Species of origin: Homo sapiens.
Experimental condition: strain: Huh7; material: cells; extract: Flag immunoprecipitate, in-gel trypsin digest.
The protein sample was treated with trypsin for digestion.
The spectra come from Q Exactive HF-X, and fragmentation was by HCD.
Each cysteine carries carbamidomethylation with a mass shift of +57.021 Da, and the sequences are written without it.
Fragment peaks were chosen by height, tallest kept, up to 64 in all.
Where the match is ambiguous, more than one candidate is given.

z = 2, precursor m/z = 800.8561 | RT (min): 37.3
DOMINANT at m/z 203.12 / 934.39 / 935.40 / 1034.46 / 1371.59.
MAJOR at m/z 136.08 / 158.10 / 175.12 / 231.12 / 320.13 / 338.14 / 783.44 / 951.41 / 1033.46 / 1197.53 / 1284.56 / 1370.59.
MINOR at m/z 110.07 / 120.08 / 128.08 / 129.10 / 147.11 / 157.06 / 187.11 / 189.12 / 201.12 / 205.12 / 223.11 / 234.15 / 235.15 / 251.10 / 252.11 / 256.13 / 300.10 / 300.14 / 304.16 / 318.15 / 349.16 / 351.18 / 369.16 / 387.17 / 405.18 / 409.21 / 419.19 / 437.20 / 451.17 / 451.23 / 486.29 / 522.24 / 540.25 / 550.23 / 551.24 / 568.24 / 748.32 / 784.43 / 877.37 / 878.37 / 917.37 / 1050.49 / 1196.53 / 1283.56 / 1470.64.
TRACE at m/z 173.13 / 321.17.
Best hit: MVSSYVGEN[-17.0265]AEFER - 70% / other - 30%
Neutral mass: 1599.698 Da
Ion assignments: 175.12 = y1, 304.16 = y2, 451.23 = y3, 748.32 = y6, 877.37 = y7, 934.39 = y8, 1033.46 = y9, 1196.53 = y10, 1283.56 = y11, 1370.59 = y12, 231.12 = b2, 318.15 = b3, 405.18 = b4, 568.24 = b5, 917.37 = y8-NH3, 300.14 = b3-H2O, 387.17 = b4-H2O, 550.23 = b5-H2O, 203.12 = a2, 540.25 = a5, 187.11 = internal-VS, 223.11 = internal-SY-CO, 251.10 = internal-SY, 320.13 = internal-SSY-H2O, 338.14 = internal-SSY, 437.20 = internal-VSSY, 120.08 = imm. F, 136.08 = imm. Y, 935.40 = y8 iso1, 1034.46 = y9 iso1